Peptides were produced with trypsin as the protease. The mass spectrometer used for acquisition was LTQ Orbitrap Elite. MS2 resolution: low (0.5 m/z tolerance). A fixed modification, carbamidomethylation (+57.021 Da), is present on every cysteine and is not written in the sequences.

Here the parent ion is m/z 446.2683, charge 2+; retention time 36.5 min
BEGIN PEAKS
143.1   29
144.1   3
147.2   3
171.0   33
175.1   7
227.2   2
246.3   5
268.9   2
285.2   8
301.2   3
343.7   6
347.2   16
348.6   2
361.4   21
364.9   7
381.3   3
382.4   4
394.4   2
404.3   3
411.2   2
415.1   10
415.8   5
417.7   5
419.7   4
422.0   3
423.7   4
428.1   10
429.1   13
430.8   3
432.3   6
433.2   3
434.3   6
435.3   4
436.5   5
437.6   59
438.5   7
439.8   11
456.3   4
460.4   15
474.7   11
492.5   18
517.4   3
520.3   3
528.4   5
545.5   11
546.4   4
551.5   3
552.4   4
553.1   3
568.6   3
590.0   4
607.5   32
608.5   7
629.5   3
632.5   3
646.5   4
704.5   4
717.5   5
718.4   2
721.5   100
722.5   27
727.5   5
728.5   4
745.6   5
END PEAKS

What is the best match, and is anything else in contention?
GLNFLTVK
Probability correct: 0.99

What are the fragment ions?
y1	147.2
y2	246.3
y3	347.2
y4	460.4
y5	607.5
y6	721.5
y6^2	361.4
b2	171.0
b3	285.2
b4	432.3
b5	545.5
b6	646.5
b7	745.6
y6-NH3	704.5
b7-H2O	727.5
a2	143.1
a4	404.3
a5	517.4
a7	717.5
precursor-H2O^2	437.6
b5 M+1	546.4
y5 M+1	608.5
y6 M+1	722.5

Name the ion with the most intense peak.
The peak at m/z 721.5 belongs to y6, i.e. the last 6 residues (NFLTVK), charge 1+.

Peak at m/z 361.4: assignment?
The peak at m/z 361.4 is assigned to y6^2, which represents the last 6 residues (NFLTVK), charge 2+.

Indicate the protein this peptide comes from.
Uncharacterized protein (Tb11.55.0016, Q386Z1), residues 216 to 223.

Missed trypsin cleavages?
Missed sites: 0.